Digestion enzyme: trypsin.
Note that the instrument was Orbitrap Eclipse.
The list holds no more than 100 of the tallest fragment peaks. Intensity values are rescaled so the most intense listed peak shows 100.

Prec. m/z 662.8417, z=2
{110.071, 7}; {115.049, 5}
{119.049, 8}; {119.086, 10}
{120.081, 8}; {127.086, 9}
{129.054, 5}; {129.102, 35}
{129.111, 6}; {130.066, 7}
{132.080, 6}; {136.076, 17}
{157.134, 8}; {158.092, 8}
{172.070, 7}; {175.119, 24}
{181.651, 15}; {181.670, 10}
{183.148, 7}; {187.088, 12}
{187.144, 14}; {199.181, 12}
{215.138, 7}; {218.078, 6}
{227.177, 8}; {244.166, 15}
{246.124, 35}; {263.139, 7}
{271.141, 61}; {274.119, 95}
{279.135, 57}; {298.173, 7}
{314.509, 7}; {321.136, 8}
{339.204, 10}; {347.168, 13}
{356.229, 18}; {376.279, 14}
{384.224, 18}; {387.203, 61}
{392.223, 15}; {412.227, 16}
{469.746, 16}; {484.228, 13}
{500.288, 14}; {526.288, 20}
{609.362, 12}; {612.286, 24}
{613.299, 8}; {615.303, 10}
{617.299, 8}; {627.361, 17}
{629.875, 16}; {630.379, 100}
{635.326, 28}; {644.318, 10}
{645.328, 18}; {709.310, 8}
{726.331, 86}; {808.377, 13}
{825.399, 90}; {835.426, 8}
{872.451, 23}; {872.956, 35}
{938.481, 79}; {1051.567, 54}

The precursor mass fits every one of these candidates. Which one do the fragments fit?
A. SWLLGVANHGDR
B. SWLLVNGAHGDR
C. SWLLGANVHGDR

Candidate B: SWLLVNGAHGDR. The matched b and y ions number 11 for A, 13 for B and 11 for C.

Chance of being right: 99%
Fragment matches: 175.119 is y1 | 347.168 is y3 | 484.228 is y4 | 612.286 is y6 | 726.331 is y7 | 825.399 is y8 | 938.481 is y9 | 469.746 is y9++ | 1051.567 is y10 | 526.288 is y10++ | 274.119 is b2 | 387.203 is b3 | 500.288 is b4 | 158.092 is y1-NH3 | 808.377 is y8-NH3 | 246.124 is a2 | 172.070 is internal-NG | 199.181 is internal-LL-CO | 227.177 is internal-LL | 271.141 is internal-VNG | 384.224 is internal-LVNG | 110.071 is imm. H